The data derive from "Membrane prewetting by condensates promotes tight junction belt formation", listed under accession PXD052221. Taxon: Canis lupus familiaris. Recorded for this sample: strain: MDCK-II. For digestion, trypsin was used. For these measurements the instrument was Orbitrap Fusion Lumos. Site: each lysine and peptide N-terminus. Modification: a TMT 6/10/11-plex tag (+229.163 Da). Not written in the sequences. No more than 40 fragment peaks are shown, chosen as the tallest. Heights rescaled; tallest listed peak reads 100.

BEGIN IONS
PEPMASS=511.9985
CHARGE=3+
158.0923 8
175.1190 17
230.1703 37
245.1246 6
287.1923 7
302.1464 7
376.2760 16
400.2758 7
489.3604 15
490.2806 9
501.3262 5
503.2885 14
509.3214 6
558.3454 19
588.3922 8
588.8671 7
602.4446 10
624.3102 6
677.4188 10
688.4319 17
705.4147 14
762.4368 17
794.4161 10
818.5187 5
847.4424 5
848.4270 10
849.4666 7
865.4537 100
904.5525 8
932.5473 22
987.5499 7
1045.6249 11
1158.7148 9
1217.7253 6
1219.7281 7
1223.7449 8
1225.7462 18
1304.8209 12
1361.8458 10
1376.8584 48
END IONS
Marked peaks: 230.1703 = whole tag, 376.2760 = y1, 489.3604 = y2, 588.3922 = y6++, 602.4446 = y3, 818.5187 = y5, 904.5525 = a4, 932.5473 = b4, 1045.6249 = b5, 1158.7148 = b6
ID: EKSEILK - possible / EKSELIK - possible
Measured neutral mass: 1532.974 Da